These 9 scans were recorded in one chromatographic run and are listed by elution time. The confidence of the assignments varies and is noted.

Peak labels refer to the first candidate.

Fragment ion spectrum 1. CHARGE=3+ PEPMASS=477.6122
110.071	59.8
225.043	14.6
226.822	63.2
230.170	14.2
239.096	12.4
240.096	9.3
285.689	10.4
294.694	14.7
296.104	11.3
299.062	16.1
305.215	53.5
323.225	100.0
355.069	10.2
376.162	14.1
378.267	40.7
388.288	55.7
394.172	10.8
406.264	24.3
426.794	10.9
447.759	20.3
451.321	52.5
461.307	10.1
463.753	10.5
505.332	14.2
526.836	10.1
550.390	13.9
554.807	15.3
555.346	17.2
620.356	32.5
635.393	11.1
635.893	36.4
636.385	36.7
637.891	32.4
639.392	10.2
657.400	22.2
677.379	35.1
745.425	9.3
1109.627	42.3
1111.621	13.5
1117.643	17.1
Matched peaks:
110.07 → imm H
305.22 → whole tag
451.32 → y1
378.27 → a1
677.38 → b4
620.36 → b3
406.26 → b1
657.40 → y3
294.69 → y2++
505.33 → b2
463.75 → y6++
639.39 → y3-H2O
Best candidate: [+304.2071]-TVDGPS[-18.0106]HK[+304.2071] [probable]
Formula: C51[13C]14H105N13[15N]4O18

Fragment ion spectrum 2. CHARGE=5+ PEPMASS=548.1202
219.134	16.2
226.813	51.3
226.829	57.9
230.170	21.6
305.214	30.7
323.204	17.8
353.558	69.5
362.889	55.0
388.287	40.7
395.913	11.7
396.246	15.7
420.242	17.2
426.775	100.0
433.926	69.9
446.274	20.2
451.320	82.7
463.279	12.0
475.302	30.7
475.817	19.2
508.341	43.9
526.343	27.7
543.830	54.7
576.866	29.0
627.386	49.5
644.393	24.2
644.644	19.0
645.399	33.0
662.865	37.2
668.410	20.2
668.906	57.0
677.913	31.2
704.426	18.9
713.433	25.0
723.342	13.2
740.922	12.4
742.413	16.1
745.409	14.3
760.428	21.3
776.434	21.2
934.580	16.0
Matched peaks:
426.78 → b2++
451.32 → y1
433.93 → b6+++
362.89 → b4+++
543.83 → b4++
627.39 → y3-H2O
508.34 → y2
662.87 → y10++
645.40 → y3
305.21 → whole tag
475.30 → b3++
760.43 → y4
776.43 → y12++
323.20 → y3++
420.24 → b1
742.41 → y4-H2O
396.25 → b5+++ 13C
395.91 → b5+++
Best candidate: [+304.2071]-N[+0.9840]K[+304.2071]PHVNIGTIGHVDHGK[+304.2071] [confident]
Formula: C103[13C]21H201N29[15N]6O33 | Taxon: Bdellovibrio bacteriovorus

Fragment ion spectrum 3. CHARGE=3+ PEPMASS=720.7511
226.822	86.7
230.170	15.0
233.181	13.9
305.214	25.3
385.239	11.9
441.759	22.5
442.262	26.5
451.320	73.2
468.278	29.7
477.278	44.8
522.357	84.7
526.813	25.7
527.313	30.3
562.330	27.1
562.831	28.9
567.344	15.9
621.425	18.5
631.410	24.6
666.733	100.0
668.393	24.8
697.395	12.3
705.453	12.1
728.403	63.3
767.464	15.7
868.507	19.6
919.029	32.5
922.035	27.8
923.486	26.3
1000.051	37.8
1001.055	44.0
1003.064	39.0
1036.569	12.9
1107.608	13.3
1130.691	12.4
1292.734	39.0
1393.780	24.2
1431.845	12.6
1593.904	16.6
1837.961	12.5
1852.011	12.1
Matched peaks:
728.40 → y8
477.28 → b7++
527.31 → b8++ 13C
562.83 → b9++ 13C
562.33 → b9++
442.26 → b6++ 13C
526.81 → b8++
305.21 → whole tag
631.41 → b3
441.76 → b6++
Best candidate: [+304.2071]-VNIHGGAVAIGHPIGASGAR isolated at M+2 [likely]

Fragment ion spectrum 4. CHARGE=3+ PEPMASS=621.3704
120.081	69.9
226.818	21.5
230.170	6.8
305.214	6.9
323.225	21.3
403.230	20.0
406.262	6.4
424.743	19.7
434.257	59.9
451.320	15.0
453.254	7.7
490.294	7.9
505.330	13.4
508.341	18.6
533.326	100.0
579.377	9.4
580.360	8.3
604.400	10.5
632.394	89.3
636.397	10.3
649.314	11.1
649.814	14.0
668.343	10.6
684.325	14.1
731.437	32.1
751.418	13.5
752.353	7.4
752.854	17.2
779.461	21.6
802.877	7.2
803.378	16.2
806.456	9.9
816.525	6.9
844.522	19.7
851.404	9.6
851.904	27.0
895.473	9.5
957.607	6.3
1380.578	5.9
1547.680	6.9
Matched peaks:
731.44 → b5
424.74 → y6++
844.52 → b6
508.34 → y2
451.32 → y1
636.40 → y4
579.38 → y3
490.29 → b2
453.25 → y7++
305.21 → whole tag
816.53 → a6
957.61 → b7
Best candidate: [+304.2071]-GQLAGLIGPN[+0.9840]GAGK[+304.2071] [confident]
Formula: C70[13C]14H142N18[15N]4O24 | Taxon: Bdellovibrio bacteriovorus

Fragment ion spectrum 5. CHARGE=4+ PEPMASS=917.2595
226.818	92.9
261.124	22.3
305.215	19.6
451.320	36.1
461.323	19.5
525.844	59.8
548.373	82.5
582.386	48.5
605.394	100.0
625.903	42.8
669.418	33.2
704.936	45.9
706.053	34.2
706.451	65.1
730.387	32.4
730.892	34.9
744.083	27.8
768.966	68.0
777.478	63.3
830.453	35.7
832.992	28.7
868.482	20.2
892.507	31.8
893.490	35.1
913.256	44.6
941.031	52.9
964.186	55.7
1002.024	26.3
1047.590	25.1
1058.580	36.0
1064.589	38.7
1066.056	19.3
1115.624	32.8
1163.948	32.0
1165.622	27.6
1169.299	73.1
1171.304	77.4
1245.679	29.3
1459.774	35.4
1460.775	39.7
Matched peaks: none made
Best candidate: no confident match

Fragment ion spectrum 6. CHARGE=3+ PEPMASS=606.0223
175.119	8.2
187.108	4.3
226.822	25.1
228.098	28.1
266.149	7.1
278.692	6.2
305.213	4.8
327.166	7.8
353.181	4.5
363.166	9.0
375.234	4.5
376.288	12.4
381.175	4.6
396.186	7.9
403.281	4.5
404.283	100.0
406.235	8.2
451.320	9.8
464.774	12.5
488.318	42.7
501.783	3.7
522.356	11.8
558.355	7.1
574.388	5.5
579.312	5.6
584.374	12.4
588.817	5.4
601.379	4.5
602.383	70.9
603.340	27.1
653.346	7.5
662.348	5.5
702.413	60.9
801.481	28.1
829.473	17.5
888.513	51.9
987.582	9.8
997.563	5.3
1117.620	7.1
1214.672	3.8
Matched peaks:
404.28 → b1
602.38 → b3
702.41 → y6
888.51 → y8
488.32 → y4
228.10 → internal P[+15.9949]N
801.48 → y7
603.34 → y5
829.47 → b5
376.29 → a1
584.37 → b3-H2O
987.58 → y9
175.12 → y1
327.17 → internal P[+15.9949]NV
574.39 → a3
997.56 → b7-H2O
305.21 → whole tag
375.23 → y3
187.11 → internal VS
1214.67 → y11
Best candidate: [+304.2071]-VPTP[+15.9949]NVSVVDLTVR [likely]

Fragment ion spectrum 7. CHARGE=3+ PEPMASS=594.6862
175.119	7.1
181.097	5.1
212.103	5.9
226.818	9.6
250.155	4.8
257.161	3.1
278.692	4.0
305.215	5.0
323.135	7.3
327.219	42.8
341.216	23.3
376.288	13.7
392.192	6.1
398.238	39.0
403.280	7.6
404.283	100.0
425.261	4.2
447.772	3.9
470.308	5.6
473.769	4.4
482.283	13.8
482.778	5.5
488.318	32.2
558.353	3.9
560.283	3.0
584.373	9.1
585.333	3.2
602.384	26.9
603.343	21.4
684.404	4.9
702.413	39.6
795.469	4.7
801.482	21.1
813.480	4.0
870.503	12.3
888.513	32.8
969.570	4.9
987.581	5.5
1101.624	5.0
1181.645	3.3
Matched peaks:
404.28 → b1
702.41 → y6
888.51 → y8
488.32 → y4
603.34 → y5
801.48 → y7
376.29 → a1
870.50 → y8-H2O
584.37 → b3
175.12 → y1
392.19 → internal PT[-18.0106]PN
212.10 → internal PN
470.31 → y4-H2O
987.58 → y9
181.10 → internal PT[-18.0106]
305.22 → whole tag
1101.62 → y10
684.40 → y6-H2O
969.57 → y9-H2O
795.47 → b5
1181.65 → y11-NH3
585.33 → y5-H2O
257.16 → y2-NH3
Best candidate: [+304.2071]-VPT[-18.0106]PNVSVVDLTVR [likely]

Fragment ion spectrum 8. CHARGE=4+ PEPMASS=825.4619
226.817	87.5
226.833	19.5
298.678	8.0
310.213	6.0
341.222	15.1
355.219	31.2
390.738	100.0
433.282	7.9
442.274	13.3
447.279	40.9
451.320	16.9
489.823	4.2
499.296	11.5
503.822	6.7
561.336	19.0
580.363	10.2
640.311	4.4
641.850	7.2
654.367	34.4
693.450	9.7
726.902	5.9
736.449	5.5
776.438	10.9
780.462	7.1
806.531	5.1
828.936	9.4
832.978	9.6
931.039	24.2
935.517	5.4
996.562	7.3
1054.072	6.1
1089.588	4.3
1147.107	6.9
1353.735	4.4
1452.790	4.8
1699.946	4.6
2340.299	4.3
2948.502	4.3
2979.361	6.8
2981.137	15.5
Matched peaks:
390.74 → b5++
447.28 → b6++
654.37 → b10++
355.22 → b4++
931.04 → y14++
561.34 → b8++
451.32 → y1
442.27 → b1
499.30 → b2
776.44 → y11++
580.36 → y2
693.45 → y3
832.98 → y12++
298.68 → b3++
996.56 → y15++
641.85 → y8++
780.46 → b5
1147.11 → y18++
503.82 → b7++
1054.07 → y16++
310.21 → internal PVI
726.90 → y10++
806.53 → y4
1452.79 → y10
1353.74 → y9
1089.59 → y17++
Best candidate: [+304.2071]-HGPLALIDADMPVIVVAPNNELLEK[+304.2071] and a sodium ion in place of a proton (+21.982 Da), position not fixed by the fragments [probable]

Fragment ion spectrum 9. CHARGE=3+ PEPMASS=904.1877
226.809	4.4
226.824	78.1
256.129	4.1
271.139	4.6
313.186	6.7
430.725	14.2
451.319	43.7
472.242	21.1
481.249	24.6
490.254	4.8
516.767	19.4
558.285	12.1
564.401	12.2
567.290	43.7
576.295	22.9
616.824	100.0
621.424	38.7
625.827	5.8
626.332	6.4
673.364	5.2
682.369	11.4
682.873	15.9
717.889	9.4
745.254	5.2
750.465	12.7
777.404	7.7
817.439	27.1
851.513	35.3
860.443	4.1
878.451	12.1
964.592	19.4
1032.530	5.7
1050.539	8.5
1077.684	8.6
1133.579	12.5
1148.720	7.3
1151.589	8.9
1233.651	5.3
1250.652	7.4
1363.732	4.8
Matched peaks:
451.32 → y1
621.42 → y3
851.51 → y5
964.59 → y6
750.47 → y4
1133.58 → b10-H2O
564.40 → y2
878.45 → b7
1151.59 → b10
1077.68 → y7
1050.54 → b9
777.40 → b6
1250.65 → b11
1148.72 → y8
313.19 → internal LAQ
1032.53 → b9-H2O
1363.73 → b12
271.14 → internal AQA
860.44 → b7-H2O
Best candidate: [+304.2071]-AAGDGTTTATVLAQAIITEGLK[+304.2071] [confident]
Formula: C106[13C]14H206N26[15N]4O39

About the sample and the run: Enzyme: trypsin. Measured on Orbitrap Fusion Lumos.